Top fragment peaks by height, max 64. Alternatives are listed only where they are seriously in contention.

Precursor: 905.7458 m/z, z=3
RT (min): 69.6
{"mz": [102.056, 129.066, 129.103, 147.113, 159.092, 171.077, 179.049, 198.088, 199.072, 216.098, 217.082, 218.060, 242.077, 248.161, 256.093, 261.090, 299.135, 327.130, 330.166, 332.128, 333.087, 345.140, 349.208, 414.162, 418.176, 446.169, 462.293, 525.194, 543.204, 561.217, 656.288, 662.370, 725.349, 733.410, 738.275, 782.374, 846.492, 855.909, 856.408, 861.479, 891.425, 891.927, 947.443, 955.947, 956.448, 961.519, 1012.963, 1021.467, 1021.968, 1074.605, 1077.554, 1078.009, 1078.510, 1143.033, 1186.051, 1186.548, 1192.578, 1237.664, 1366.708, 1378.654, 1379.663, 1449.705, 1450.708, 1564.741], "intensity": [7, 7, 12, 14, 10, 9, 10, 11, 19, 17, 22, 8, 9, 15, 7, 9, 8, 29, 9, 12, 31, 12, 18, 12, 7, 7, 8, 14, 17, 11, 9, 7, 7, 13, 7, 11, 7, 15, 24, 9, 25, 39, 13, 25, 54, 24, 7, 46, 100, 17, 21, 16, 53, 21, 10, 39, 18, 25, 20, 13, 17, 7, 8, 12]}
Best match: AGSESEIMEAFNAWDSEGRGEITTK - 99%
Theoretical neutral mass: 2714.2130 Da
Precursor error: +1.0 ppm
Bond coverage: 18 of 24
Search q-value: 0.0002
Stretches of unproven order: A1-G2, S5-E6, S16-E17, G18-E21
Labelled peaks: y18 2+ M+1 at 1021.968; y17 2+ M+1 at 956.448; y18 2+ at 1021.467; y16 2+ M+1 at 891.927; b4-H2O at 327.130; y17 2+ at 955.947; y16 2+ at 891.425; y15 2+ M+1 at 856.408; y10 at 1077.554; y3 at 349.208; y11 at 1192.578; y12 M+1 at 1379.663; b3 at 216.098; b6-H2O at 543.204; y19 2+ at 1078.009; y15 2+ at 855.909; y2 at 248.161; y1 at 147.113; y12 at 1378.654; y17-NH3 2+ at 947.443; b4 at 345.140; internal MEA at 332.128; b5-H2O at 414.162; y1-H2O at 129.103; y14 2+ at 782.374; b6 at 561.217; b3-H2O at 198.088; Imm-W at 159.092; y21 2+ at 1186.051; y8 at 861.479; internal SEI at 330.166; b7-H2O at 656.288; y13 M+1 at 1450.708; y4 at 462.293; y18-NH3 2+ at 1012.963; b2 at 129.066; y13 at 1449.705; y13 2+ at 725.349; Imm-E at 102.056

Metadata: Material from Actinia fragacea was analysed. Protein digestion was performed with trypsin. Fragment spectra were generated by HCD and measured on Q Exactive HF.